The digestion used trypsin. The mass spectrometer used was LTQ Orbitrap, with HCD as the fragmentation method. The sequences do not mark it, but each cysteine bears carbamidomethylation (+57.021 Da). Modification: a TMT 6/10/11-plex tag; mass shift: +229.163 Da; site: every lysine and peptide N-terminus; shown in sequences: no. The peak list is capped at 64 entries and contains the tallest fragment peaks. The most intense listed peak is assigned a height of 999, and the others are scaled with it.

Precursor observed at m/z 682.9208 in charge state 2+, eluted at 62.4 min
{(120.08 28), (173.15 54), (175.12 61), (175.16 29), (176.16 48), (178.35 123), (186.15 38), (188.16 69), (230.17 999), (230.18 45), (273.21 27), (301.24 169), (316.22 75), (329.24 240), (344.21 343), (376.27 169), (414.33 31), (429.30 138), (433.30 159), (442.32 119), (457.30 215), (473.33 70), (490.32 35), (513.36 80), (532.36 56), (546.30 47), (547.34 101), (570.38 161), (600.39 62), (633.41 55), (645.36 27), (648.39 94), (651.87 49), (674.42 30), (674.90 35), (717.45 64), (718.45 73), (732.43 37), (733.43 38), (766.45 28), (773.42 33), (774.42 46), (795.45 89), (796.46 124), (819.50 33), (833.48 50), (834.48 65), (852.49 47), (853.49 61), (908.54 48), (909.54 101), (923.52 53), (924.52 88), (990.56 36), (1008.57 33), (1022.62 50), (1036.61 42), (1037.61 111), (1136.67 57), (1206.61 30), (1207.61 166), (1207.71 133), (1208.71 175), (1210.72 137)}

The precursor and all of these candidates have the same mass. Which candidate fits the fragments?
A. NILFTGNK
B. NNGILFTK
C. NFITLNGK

A: NILFTGNK. Matched fragment ions of the b and y series: 10 for A, 2 for B and 4 for C.

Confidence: 90%
Ions assigned:
ion	m/z
y1	376.27
y2	490.32
y3	547.34
y4	648.39
y5	795.45
y6	908.54
b1	344.21
b2	457.30
b3	570.38
b4	717.45
a1	316.22
a2	429.30
immonium F	120.08
intact tag	230.17
Apparently also in the isolation window: VIASMTVGK (2+, m/z 682.42): y2 433.30, b2 442.32, b3 513.36, y3 532.36, b4 600.39, y4 633.41